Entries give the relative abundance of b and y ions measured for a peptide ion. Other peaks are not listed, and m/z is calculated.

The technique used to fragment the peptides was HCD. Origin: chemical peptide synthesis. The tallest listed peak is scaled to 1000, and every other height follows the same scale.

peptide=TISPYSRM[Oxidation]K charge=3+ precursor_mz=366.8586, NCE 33
(147.113 67) (y1)
(215.139 189) (b2)
(294.148 64) (y2)
(350.676 127) (y5^2)
(399.202 962) (y6^2)
(442.718 280) (y7^2)
(450.249 53) (y3)
(537.281 630) (y4)
(700.345 1000) (y5)
(797.397 182) (y6)
(884.429 33) (y7)

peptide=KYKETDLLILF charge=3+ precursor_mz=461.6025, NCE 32
(166.086 1000) (y1)
(279.170 80) (y2)
(383.193 49) (b6^2)
(439.735 167) (b7^2)
(496.277 152) (b8^2)
(765.378 130) (b6)
(878.462 352) (b7)
(991.546 761) (b8)
(1104.630 131) (b9)

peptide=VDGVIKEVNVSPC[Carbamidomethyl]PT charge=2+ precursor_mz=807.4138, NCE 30
(120.066 6) (y1)
(215.103 26) (b2)
(217.118 1000) (y2)
(272.124 92) (b3)
(371.193 92) (b4)
(377.149 180) (y3)
(474.202 360) (y4)
(477.766 12) (b9^2)
(484.277 48) (b5)
(527.301 15) (b10^2)
(561.234 206) (y5)
(570.817 15) (b11^2)
(612.372 24) (b6)
(619.343 17) (b12^2)
(660.302 5) (y6)
(741.414 80) (b7)
(747.885 15) (b14^2)
(774.345 8) (y7)
(840.483 101) (b8)
(954.525 63) (b9)
(1053.594 123) (b10)
(1130.551 22) (y10)
(1140.626 144) (b11)
(1237.679 4) (b12)
(1243.635 18) (y11)
(1397.709 71) (b13)
(1399.725 6) (y13)

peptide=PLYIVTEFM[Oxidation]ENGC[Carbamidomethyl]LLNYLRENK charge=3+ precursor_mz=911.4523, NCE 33
(147.113 66) (y1)
(211.144 1000) (b2)
(261.156 106) (y2)
(374.207 937) (b3)
(487.292 417) (b4)
(546.299 126) (y4)
(586.360 160) (b5)
(659.383 165) (y5)
(885.419 79) (y14^2)
(936.490 353) (y7)
(958.953 137) (y15^2)
(1023.475 96) (y16^2)
(1049.574 267) (y8)
(1073.998 254) (y17^2)
(1123.533 223) (y18^2)
(1162.658 133) (y9)
(1261.606 128) (y20^2)
(1379.710 86) (y11)

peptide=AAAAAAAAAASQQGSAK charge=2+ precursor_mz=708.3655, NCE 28
(143.081 104) (b2)
(147.113 73) (y1)
(214.119 377) (b3)
(218.150 77) (y2)
(285.156 700) (b4)
(305.182 86) (y3)
(356.193 949) (b5)
(362.203 160) (y4)
(427.230 1000) (b6)
(490.262 130) (y5)
(495.254 15) (y11^2)
(498.267 889) (b7)
(530.773 14) (y12^2)
(566.291 27) (y13^2)
(569.304 660) (b8)
(618.321 171) (y6)
(637.328 12) (y15^2)
(640.341 409) (b9)
(705.353 587) (y7)
(711.378 140) (b10)
(776.390 759) (y8)
(798.410 30) (b11)
(847.427 968) (y9)
(918.464 979) (y10)
(989.501 873) (y11)
(1054.528 19) (b13)
(1060.538 624) (y12)
(1131.575 327) (y13)
(1202.612 45) (y14)

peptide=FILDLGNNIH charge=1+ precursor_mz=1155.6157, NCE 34
(156.077 1000) (y1)
(261.160 672) (b2)
(269.161 236) (y2)
(374.244 106) (b3)
(383.204 189) (y3)
(489.271 634) (b4)
(497.247 76) (y4)
(554.268 306) (y5)
(602.355 87) (b5)
(659.376 67) (b6)
(667.352 196) (y6)
(773.419 58) (b7)
(782.379 98) (y7)
(887.462 118) (b8)
(895.463 84) (y8)
(1000.546 55) (b9)
(1008.547 17) (y9)

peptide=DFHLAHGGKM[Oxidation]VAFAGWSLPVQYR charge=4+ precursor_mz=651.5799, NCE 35
(175.119 147) (y1)
(263.103 8) (b2)
(331.685 368) (y5^2)
(338.182 35) (y2)
(361.174 8) (b6^2)
(388.227 24) (y6^2)
(400.162 155) (b3)
(466.241 118) (y3)
(482.243 8) (b9^2)
(513.246 73) (b4)
(555.761 10) (b10^2)
(565.309 112) (y4)
(581.280 11) (b16^3)
(584.283 67) (b5)
(605.295 22) (b11^2)
(609.319 12) (y16^3)
(628.326 12) (y17^3)
(640.814 37) (b12^2)
(662.362 1000) (y5)
(713.359 10) (b20^3)
(714.348 48) (b13^2)
(721.342 44) (b6)
(749.867 39) (b14^2)
(775.446 67) (y6)
(778.377 79) (b15^2)
(862.478 118) (y7)
(914.933 17) (b17^2)

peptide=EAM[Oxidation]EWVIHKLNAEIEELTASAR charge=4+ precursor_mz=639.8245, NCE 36
(175.119 223) (y1)
(201.087 31) (b2)
(246.156 30) (y2)
(333.188 339) (y3)
(348.122 31) (b3)
(404.225 620) (y4)
(477.165 18) (b4)
(505.273 1000) (y5)
(618.357 268) (y6)
(747.400 275) (y7)
(784.382 25) (b13^2)
(876.442 140) (y8)
(989.526 20) (y9)

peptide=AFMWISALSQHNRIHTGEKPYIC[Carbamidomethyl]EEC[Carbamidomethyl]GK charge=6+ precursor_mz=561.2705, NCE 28
(147.113 377) (y1)
(204.134 297) (y2)
(219.113 1000) (b2)
(350.153 708) (b3)
(364.165 389) (y3)
(391.644 91) (y6^2)
(493.208 196) (y4)
(536.233 461) (b4)
(578.244 196) (y9^2)
(622.250 131) (y5)
(697.663 273) (y17^3)
(743.349 452) (y18^3)
(771.885 109) (b13^2)
(782.281 732) (y6)
(785.847 294) (y13^2)
(786.036 99) (y19^3)
(815.046 823) (y20^3)
(852.741 353) (y21^3)
(854.377 109) (y14^2)
(895.365 234) (y7)
(905.431 278) (y23^3)
(1007.502 115) (b9)
(1058.428 87) (y8)
(1155.481 321) (y9)

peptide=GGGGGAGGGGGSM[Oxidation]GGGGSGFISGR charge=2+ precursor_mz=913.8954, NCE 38
(115.050 71) (b2)
(172.072 167) (b3)
(175.119 289) (y1)
(229.093 184) (b4)
(232.140 336) (y2)
(286.115 210) (b5)
(319.172 904) (y3)
(357.152 98) (b6)
(414.173 38) (b7)
(432.257 363) (y4)
(528.216 27) (b9)
(579.325 138) (y5)
(636.346 304) (y6)
(723.378 192) (y7)
(780.400 206) (y8)
(837.421 355) (y9)
(894.443 348) (y10)
(951.464 1000) (y11)
(1098.500 68) (y12)
(1185.532 46) (y13)
(1356.596 46) (y16)
(1470.639 42) (y18)

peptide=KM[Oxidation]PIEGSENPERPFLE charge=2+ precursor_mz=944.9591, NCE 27
(148.060 16) (y1)
(261.145 44) (y2)
(276.138 1000) (b2)
(486.274 104) (b4)
(505.266 301) (y4)
(615.317 127) (b5)
(661.367 148) (y5)
(672.339 18) (b6)
(692.830 75) (b12^2)
(702.326 18) (y12^2)
(758.868 16) (y13^2)
(759.371 31) (b7)
(790.409 26) (y6)
(807.394 845) (y14^2)
(814.891 64) (b14^2)
(871.433 193) (b15^2)
(880.912 427) (y15^2)
(887.462 464) (y7)
(1001.505 224) (y8)
(1002.456 140) (b9)
(1130.548 67) (y9)
(1217.580 97) (y10)
(1274.601 356) (y11)
(1384.653 31) (b12)
(1403.644 189) (y12)
(1613.781 86) (y14)

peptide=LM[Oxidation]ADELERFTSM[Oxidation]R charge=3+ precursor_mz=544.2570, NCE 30
(175.119 53) (y1)
(261.127 79) (b2)
(332.164 12) (b3)
(407.205 31) (y6^2)
(471.727 28) (y7^2)
(528.269 62) (y8^2)
(592.790 124) (y9^2)
(650.304 132) (y10^2)
(685.822 1000) (y11^2)
(759.340 307) (y12^2)